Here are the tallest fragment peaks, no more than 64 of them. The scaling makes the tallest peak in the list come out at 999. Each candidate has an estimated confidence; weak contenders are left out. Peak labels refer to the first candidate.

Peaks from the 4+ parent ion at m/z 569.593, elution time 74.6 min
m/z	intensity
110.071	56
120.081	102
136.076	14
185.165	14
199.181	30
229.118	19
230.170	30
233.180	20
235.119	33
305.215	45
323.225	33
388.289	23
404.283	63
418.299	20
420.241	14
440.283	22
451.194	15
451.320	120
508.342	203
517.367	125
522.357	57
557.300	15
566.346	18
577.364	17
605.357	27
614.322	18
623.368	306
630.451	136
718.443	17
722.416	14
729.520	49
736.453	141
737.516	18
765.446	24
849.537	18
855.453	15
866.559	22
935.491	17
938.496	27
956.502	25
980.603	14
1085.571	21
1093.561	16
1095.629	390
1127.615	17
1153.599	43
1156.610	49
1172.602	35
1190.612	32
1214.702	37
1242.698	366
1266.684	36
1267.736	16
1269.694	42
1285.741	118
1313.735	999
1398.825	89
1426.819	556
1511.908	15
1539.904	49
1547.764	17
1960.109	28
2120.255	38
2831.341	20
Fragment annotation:
mz,ion
451.320,y1
508.342,y2
623.368,y3
736.453,y4
849.537,y5
737.516,b1
866.559,b2
980.603,b3
1095.629,b4
1242.698,b5
1313.735,b6
1426.819,b7
1539.904,b8
605.357,y3-H2O
718.443,y4-H2O
1214.702,a5
1285.741,a6
1398.825,a7
1511.908,a8
229.118,int. ID
120.081,Imm-F
305.215,intact tag
Peptide: [TMTpro]-K[TMTpro]ENDFALIIDGK[TMTpro]
Assignment confidence: very high, 99%
Monoisotopic mass: 2274.3405 Da | Share of listed intensity explained: 73% | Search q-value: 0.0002 | From protein: Phospholipid-transporting ATPase (Atp8a1, A6JDA0) | Protein positions: 721-732 | Species: Rattus norvegicus | Measured neutral mass: 2274.343 Da

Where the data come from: The sample was prepared from Rattus norvegicus. Sample details: material: hippocampus; time: aged (70 weeks old at start); tmt mix: ethanol gavage and water gavage rats; fraction: 7. The digesting enzyme was trypsin. Analysis was carried out on Q Exactive HF.